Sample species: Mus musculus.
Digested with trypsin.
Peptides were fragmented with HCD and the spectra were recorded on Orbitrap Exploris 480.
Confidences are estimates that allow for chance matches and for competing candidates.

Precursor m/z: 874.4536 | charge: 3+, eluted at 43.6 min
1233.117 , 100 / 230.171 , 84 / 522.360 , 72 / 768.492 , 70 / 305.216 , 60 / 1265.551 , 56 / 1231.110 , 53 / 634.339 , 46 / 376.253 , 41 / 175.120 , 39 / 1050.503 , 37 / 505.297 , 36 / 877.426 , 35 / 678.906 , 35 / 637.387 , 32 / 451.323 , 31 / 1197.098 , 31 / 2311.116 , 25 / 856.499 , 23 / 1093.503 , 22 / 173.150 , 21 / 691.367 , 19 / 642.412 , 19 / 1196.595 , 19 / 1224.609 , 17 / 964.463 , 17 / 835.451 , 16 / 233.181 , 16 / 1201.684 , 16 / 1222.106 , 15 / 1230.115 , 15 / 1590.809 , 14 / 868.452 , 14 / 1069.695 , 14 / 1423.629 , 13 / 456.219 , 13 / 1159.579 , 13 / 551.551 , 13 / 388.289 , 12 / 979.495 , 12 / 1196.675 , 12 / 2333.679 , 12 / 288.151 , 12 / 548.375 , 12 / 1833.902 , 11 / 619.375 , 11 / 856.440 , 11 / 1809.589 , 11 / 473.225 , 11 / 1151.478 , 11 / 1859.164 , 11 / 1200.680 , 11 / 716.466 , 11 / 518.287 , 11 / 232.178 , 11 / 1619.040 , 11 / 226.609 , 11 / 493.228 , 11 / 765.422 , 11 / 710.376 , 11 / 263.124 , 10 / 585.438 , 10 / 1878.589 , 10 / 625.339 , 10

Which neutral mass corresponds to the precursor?
From (m/z − 1.00728) × 3 we get 2620.339 Da.

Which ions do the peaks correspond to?
451.323 [y1] | 522.360 [y2] | 637.387 [y3] | 1069.695 [y4] | 678.906 [y7++] | 376.253 [b1] | 505.297 [b2] | 634.339 [b3] | 691.367 [b4] | 877.426 [b6] | 964.463 [b7] | 1093.503 [b8] | 1265.551 [b10] | 1423.629 [b12] | 1050.503 [b15++] | 619.375 [y3-H2O] | 868.452 [p-H2O+++] | 305.216 [tag ion]

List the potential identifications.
{"[TMTpro]-AEEGGESEGDASEK[TMTpro]DAK[TMTpro]": "99%"}

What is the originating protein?
17S U2 SnRNP complex component HTATSF1 (Htatsf1, Q8BGC0), residues 435 to 451.